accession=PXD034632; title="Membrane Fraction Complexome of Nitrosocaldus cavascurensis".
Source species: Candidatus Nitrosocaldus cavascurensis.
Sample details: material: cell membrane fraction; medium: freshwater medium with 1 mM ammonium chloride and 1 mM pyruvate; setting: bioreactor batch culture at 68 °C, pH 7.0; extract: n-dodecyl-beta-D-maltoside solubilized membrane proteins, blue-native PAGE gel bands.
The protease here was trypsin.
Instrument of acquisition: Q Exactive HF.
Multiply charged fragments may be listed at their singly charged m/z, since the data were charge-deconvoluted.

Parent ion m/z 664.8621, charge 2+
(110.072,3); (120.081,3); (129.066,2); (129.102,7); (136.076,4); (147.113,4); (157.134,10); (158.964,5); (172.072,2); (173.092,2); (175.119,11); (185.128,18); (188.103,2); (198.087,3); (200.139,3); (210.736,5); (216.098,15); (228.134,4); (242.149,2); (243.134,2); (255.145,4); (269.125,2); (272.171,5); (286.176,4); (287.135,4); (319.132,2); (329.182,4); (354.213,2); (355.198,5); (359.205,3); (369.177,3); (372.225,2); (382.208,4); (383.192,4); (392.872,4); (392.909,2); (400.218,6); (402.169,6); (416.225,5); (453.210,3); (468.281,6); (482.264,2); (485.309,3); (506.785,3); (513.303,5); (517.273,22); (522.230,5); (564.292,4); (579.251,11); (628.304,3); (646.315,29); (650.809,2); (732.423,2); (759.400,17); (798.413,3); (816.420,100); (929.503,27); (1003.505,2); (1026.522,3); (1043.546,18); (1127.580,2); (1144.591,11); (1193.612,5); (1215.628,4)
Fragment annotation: 157.134 = a2 | 173.092 = int. AT | 175.119 = y1 | 185.128 = b2 | 188.103 = int. TN-CO | 198.087 = int. TN-H2O | 200.139 = int. NL-CO | 216.098 = int. TN | 228.134 = int. NL | 243.134 = int. LE | 255.145 = y2-NH3 | 269.125 = int. ATN-H2O | 272.171 = y2 | 286.176 = b3 | 287.135 = int. ATN | 329.182 = int. TNL | 359.205 = y3 | 372.225 = a4 | 382.208 = b4-H2O | 383.192 = b4-NH3 | 400.218 = b4 | 416.225 = y4 | 485.309 = a5 | 513.303 = b5 | 517.273 = y5 | 564.292 = y11-NH3++ | 628.304 = y6-H2O | 646.315 = y6 | 759.400 = y7 | 798.413 = y8-H2O | 816.420 = y8 | 929.503 = y9 | 1026.522 = y10-NH3 | 1043.546 = y10 | 1144.591 = y11 | 1215.628 = y12
Peptide candidates:
1. LATNLGLETGSPR 99%
Chemical formula: C56H97N17O20
Calculated monoisotopic mass: 1327.7096 Da
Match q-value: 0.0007
From protein: Fe-S oxidoreductase (NCAV_1498, A0A2K5ASS7)
Residues: 331-343
Protein's organism: Candidatus Nitrosocaldus